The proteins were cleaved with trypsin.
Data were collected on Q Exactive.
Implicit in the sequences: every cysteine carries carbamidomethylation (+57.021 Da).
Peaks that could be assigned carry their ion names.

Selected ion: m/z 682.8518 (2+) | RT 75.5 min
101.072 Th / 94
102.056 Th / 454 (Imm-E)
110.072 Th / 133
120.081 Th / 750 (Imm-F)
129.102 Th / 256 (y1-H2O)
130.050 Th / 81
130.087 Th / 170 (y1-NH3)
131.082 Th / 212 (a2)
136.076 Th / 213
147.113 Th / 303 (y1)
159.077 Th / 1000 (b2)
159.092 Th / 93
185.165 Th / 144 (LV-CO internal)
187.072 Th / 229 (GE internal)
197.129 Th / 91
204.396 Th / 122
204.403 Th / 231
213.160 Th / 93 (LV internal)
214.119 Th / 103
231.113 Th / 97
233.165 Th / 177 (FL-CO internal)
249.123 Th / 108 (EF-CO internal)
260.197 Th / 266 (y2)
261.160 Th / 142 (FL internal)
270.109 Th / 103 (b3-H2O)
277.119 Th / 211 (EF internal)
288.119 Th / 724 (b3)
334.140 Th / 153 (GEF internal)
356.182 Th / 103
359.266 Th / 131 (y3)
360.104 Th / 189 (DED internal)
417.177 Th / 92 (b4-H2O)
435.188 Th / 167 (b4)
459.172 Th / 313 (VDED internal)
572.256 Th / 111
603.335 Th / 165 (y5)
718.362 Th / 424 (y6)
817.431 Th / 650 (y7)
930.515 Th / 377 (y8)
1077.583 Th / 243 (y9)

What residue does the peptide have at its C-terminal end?
The residue is lysine (K).

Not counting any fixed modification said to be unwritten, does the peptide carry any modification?
No modifications to list.

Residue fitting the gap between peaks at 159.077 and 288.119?
The residue mass of glutamate (E) is 129.043, which matches the gap of 129.042.

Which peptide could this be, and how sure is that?
TGEFLVDEDVLK, probability 99%

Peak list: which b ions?
b2, b3 and b4.

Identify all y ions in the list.
y1, y2, y3, y5, y6, y7, y8 and y9.

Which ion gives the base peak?
That peak, m/z 159.077, is b2: the first 2 residues (TG), charge 1+.

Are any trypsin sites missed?
Count: 0.